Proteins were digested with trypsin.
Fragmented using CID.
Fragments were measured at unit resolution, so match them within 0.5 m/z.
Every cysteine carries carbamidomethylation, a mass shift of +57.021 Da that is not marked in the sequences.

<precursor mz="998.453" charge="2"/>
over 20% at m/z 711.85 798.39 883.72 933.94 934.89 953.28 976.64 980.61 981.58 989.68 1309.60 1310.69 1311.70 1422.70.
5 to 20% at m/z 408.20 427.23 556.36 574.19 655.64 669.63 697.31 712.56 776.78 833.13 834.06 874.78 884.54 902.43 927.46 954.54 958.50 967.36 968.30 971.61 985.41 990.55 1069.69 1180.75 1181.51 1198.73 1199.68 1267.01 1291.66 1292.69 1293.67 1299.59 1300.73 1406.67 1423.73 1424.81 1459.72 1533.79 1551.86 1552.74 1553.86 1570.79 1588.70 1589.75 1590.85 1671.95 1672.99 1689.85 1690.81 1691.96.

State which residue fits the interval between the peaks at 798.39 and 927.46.
The residue matching the gap of 129.07 is glutamate (E), residue mass 129.04.

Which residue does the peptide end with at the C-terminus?
Lysine (K)

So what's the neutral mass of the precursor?
It is 1994.891 Da, since (m/z − 1.00728) × 2 gives that value.

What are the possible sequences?
1) ETTIEIPREETCETCK: 99%

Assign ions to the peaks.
[(408.20, "y3"), (427.23, "b4-H2O"), (556.36, "b5-H2O"), (574.19, "b5"), (655.64, "y10^2"), (697.31, "y5"), (711.85, "y11^2"), (798.39, "y6"), (833.13, "y13^2"), (883.72, "y14^2"), (927.46, "y7"), (933.94, "y15^2"), (989.68, "prec-H2O^2"), (1069.69, "b9"), (1180.75, "b10-H2O"), (1198.73, "b10"), (1299.59, "b11"), (1300.73, "b11+i"), (1309.60, "y10"), (1310.69, "y10+i"), (1422.70, "y11"), (1423.73, "y11+i"), (1459.72, "b12"), (1533.79, "y12-H2O"), (1551.86, "y12"), (1552.74, "y12+i"), (1570.79, "b13-H2O"), (1588.70, "b13"), (1589.75, "b13+i"), (1689.85, "b14"), (1690.81, "b14+i")]

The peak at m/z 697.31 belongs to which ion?
m/z 697.31 corresponds to y5, i.e. the last 5 residues (CETCK), charge 1+.

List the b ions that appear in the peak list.
b5, b9, b10, b11, b12, b13 and b14.

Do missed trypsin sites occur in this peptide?
Missed sites: 1, after R8.

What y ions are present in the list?
y3, y5, y6, y7, y10, y11, y12, y13, y14 and y15.